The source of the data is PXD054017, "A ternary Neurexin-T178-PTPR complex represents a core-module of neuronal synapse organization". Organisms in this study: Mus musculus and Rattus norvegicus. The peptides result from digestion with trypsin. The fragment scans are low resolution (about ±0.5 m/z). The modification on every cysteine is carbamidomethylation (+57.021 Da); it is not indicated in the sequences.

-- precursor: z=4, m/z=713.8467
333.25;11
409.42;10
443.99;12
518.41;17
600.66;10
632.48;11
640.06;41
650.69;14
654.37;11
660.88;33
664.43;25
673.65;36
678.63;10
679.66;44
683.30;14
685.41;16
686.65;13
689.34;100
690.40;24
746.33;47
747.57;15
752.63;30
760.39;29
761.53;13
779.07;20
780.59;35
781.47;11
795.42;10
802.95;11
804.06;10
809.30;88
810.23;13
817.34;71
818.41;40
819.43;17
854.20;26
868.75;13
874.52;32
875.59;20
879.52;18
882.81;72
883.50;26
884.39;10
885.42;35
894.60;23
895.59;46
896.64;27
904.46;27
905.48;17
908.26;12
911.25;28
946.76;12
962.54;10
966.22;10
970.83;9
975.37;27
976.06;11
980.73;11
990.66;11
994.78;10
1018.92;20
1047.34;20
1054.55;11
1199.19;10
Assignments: b7+ at 689.34 | y7+ at 817.34 | b19+++ at 679.66 | y7+ iso1 at 818.41 | b14++ at 752.63 | y8+ at 904.46 | b18++ at 975.37 | b7+ iso1 at 690.40 | y8+ iso1 at 905.48 | b6+ at 632.48 | b18-H2O++ at 966.22 | b8++ at 409.42
ID: TVDKSTGKPTLYNVSLIMSDTASTCY
Match confidence: 0.75
Observed mass: 2851.358 Da